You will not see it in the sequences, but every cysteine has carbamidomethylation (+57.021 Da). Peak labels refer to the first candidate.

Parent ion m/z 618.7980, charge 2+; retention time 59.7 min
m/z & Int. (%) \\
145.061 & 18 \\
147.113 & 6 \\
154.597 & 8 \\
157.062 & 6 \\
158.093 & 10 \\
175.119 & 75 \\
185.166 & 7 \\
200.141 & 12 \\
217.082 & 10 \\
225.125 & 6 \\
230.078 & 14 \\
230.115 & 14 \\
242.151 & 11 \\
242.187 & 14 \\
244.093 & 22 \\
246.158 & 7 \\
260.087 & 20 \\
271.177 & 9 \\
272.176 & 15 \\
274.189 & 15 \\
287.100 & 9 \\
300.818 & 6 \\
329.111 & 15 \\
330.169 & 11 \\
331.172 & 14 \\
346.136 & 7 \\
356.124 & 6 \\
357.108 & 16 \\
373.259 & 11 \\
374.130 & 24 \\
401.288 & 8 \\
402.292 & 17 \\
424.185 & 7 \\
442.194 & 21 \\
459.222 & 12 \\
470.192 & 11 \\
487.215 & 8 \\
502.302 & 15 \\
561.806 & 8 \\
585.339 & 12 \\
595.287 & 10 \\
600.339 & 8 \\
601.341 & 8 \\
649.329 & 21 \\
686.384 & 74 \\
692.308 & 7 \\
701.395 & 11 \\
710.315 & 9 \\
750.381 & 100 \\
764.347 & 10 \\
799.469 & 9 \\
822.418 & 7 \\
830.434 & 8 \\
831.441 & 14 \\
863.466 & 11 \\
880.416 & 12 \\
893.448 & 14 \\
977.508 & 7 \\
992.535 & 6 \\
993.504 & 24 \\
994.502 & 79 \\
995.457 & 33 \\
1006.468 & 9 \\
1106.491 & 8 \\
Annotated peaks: y1 (175.119), y2 (274.189), y3 (373.259), y4 (502.302), y5 (649.329), y6 (750.381), y7 (863.466), y8 (977.508), b2 (145.061), b3 (260.087), b4 (374.130), b5 (487.215), y1-NH3 (158.093), y5-CH4SO (585.339), y6-CH4SO (686.384), y7-CH4SO (799.469), b4-H2O (356.124), b4-NH3 (357.108), b5-NH3 (470.192), a4 (346.136), a5 (459.222), GDN internal (287.100)
Top hit: SGDNITM(+15.99)EVVR - 0.50; SGDNLTM(+15.99)EVVR - 0.50
Measured neutral mass: 1235.581 Da

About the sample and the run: The specimen is from Rattus norvegicus. Experimental condition: strain: Sprague-Dawley; material: liver; treatment: disulfiram; dose: 100 mg/kg body weight; medium: standard diet; time: 12 weeks. Digestion enzyme: trypsin. Acquisition details: instrument Q Exactive, fragmentation HCD.